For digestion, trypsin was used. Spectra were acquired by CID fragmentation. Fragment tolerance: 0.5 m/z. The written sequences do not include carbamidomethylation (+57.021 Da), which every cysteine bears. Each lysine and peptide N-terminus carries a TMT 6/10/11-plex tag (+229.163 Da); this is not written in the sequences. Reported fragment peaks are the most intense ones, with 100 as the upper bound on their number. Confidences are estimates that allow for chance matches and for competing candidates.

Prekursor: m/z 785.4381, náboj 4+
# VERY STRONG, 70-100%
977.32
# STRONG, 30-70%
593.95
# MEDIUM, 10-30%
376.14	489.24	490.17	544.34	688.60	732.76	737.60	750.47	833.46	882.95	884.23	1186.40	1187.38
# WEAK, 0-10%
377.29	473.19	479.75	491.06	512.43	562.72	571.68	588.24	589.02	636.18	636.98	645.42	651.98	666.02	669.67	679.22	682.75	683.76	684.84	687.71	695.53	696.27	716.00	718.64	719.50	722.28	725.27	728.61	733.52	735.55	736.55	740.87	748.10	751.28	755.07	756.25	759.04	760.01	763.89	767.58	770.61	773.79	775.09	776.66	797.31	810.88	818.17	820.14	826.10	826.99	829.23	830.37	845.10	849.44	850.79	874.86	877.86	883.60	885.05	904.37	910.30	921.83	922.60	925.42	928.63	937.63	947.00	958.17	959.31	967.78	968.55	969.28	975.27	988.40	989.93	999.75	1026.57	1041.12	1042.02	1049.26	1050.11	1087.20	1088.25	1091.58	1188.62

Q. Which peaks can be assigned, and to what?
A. 376.14 y1 | 489.24 y2 | 588.24 y3 | 1091.58 y7 | 688.60 y11^2 | 977.32 y17^2 | 544.34 b7^2 | 1186.40 b8 | 593.95 b8^2 | 776.66 b12^2 | 882.95 b14^2 | 833.46 y5-17 | 377.29 y1 13C | 1187.38 b8 13C

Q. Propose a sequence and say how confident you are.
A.
  ELEDLEEVPPGNVLGIGGLQDFVLK - 0.99